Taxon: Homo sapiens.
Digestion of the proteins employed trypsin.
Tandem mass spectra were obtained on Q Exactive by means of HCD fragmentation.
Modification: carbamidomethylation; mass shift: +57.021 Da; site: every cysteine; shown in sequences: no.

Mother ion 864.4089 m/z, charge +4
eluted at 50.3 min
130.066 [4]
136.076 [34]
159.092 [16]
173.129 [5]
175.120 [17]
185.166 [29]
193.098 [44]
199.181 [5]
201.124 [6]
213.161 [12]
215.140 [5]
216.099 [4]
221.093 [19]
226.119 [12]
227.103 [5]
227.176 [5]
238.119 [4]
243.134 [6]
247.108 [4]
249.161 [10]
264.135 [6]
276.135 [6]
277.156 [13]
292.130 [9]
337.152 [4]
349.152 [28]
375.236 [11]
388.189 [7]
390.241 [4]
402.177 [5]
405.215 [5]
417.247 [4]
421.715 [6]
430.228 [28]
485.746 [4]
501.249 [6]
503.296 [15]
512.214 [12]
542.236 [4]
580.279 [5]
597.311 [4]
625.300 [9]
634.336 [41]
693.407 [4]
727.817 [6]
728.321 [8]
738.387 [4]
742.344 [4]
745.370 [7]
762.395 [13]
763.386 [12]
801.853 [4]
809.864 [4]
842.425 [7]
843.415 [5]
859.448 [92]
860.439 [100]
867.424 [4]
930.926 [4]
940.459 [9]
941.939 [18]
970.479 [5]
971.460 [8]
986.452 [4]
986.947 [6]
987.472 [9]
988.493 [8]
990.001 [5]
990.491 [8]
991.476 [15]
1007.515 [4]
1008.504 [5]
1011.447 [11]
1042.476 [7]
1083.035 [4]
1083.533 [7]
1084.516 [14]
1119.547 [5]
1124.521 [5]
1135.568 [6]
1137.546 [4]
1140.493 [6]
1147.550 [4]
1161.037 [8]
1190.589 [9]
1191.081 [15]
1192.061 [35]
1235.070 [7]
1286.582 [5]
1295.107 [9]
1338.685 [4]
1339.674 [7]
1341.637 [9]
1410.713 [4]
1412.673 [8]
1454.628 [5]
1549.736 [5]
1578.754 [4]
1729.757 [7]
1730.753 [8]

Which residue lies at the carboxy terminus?
Arginine, R.

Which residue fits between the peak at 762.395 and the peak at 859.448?
Taking the difference yields 97.053, in agreement with proline (P), residue mass 97.053.

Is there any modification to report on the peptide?
Yes, it bears deamidation on Q21.

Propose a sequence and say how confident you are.
GYQYLLEPGDFRHWNEWGAFQ[Deamidated]PQMQSLR
Posterior probability: 95%

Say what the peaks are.
136.076 (immonium Y) | 159.092 (immonium W) | 173.129 (SL-CO internal) | 175.120 (y1) | 193.098 (a2) | 199.181 (LL-CO internal) | 201.124 (SL internal) | 215.140 (LE-CO internal) | 216.099 (QS internal) | 221.093 (b2) | 226.119 (PQ internal) | 227.103 (EP internal) | 227.176 (LL internal) | 243.134 (LE internal) | 249.161 (YL-CO internal) | 264.135 (YQ-CO internal) | 276.135 (GAF internal) | 277.156 (YL internal) | 292.130 (YQ internal) | 349.152 (b3) | 375.236 (y3) | 390.241 (YLL internal) | 405.215 (QYL internal) | 421.715 (y7-NH3++) | 430.228 (y7++) | 485.746 (y8-H2O++) | 503.296 (y4) | 512.214 (b4) | 625.300 (b5) | 634.336 (y5) | 738.387 (b6) | 745.370 (y6-NH3) | 762.395 (y6) | 842.425 (y7-NH3) | 859.448 (y7) | 867.424 (b7) | 930.926 (y15-H2O++) | 970.479 (y8-H2O) | 971.460 (y8-NH3) | 988.493 (y8) | 1135.568 (y9) | 1578.754 (y13)

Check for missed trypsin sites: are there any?
missed=1; after R12.

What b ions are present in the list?
b2, b3, b4, b5, b6 and b7.

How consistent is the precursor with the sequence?
Calculated m/z 864.4070 implies an error of +2.2 ppm.

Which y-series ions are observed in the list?
y1, y3, y4, y5, y6, y7, y8, y9 and y13.